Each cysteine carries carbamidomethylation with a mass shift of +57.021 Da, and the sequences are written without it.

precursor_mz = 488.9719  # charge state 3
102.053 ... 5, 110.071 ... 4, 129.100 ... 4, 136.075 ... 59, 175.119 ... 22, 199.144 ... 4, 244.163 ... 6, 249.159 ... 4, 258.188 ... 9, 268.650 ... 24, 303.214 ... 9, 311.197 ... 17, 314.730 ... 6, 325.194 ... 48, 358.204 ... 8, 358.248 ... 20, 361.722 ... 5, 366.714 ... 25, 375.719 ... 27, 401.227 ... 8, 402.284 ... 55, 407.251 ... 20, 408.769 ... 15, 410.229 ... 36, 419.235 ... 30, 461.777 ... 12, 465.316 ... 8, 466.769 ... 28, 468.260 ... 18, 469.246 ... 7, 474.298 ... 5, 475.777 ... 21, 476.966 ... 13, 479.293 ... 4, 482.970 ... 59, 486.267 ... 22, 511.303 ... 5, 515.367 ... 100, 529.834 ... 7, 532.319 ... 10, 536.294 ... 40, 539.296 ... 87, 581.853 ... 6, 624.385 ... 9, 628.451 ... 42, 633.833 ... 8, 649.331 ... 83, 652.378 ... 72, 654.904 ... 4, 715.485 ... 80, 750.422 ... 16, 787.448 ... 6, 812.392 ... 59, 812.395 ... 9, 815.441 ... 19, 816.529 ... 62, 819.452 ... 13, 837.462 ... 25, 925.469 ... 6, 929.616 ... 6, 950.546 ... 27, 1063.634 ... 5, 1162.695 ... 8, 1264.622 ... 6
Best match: RIHELTSLIVKR, 0.99
Mods: none
Monoisotopic mass: 1463.8936 Da
Mass error: +0.2 ppm
Explained intensity: 62%
Bond coverage: 10 of 11
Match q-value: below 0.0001
Order not fixed by the main ion series: I2-H3
Peak annotations: imm(H) = 110.071; y1 = 175.119; y4++ = 258.188; b4++ = 268.650; y2 = 303.214; y5++ = 314.730; b5++ = 325.194; y6++ = 358.248; b6-H2O++ = 366.714; b6++ = 375.719; y3 = 402.284; b3 = 407.251; y7++ = 408.769; b7-H2O++ = 410.229; b7++ = 419.235; y8++ = 465.316; b8-H2O++ = 466.769; b8++ = 475.777; parent-H2O+++ = 482.970; y4 = 515.367; y9++ = 529.834; b9++ = 532.319; b4 = 536.294; b10++ = 581.853; y5 = 628.451; y11++ = 654.904; y6 = 715.485; b6 = 750.422; y7 = 816.529; b7-H2O = 819.452; b7 = 837.462; y8 = 929.616; b8 = 950.546; b9 = 1063.634; b10 = 1162.695

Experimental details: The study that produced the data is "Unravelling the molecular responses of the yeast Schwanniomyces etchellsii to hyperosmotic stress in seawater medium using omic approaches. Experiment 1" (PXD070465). Sample conditions: organism: Schwanniomyces etchellsii; strain: CECT 11406; material: yeast cells. The proteins underwent trypsin digestion. Mass spectrometer: TripleTOF 6600+.